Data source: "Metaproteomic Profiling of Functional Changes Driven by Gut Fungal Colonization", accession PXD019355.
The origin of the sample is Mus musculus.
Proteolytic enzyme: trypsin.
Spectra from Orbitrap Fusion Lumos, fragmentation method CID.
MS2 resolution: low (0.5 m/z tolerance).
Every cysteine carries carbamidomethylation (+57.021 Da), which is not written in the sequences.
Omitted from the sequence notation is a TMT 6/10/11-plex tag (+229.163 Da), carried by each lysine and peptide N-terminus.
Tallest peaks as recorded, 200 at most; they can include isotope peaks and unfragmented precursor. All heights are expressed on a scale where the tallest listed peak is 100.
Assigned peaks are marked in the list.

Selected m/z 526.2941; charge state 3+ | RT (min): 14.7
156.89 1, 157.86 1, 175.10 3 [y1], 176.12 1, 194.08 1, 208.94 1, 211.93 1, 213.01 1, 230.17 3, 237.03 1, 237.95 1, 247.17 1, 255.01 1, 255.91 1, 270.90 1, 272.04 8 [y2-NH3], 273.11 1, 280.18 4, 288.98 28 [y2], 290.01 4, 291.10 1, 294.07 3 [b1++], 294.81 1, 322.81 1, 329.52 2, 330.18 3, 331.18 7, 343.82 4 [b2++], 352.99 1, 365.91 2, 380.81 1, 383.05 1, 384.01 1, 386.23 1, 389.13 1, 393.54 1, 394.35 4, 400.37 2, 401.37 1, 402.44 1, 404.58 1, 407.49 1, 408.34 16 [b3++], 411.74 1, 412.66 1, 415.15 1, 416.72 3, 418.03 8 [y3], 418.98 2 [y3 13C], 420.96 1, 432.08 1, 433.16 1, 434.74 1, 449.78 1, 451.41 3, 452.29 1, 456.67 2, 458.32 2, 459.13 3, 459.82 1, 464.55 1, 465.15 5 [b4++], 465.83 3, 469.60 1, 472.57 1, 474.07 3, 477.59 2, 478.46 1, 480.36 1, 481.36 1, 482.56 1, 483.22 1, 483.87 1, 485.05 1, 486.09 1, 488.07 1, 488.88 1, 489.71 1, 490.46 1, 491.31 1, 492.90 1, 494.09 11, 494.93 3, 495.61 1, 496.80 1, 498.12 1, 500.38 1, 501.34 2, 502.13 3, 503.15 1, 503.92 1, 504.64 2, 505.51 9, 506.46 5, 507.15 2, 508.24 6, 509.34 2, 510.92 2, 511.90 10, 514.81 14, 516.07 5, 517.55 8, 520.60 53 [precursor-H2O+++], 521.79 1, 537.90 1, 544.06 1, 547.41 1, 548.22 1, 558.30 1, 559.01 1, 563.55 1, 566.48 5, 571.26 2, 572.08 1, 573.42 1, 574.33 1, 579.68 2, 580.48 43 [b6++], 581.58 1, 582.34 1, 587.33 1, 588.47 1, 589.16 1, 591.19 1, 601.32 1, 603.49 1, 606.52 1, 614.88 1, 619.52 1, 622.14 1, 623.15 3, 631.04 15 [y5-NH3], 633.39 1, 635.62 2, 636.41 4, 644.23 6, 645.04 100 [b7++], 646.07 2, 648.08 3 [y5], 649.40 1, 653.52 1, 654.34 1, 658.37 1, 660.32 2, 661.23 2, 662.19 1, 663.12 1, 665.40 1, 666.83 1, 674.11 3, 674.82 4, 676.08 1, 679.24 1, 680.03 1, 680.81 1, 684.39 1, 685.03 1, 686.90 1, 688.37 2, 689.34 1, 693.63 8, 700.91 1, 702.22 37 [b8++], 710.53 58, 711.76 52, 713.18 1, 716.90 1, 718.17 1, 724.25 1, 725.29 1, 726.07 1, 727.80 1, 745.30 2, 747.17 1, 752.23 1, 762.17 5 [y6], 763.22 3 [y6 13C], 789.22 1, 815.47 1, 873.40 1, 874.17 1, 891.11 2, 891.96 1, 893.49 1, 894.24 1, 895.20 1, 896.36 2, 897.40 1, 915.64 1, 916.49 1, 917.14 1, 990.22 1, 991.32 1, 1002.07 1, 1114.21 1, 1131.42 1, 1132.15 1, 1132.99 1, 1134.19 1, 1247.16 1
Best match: KVENTEENR (0.99)
Modifications: only the fixed ones | From protein: Fructose-bisphosphate aldolase B (Aldob, Q91Y97) | Location: 48-56 | Measured neutral mass: 1575.860 Da | Residues whose order the peaks leave open: T5-E6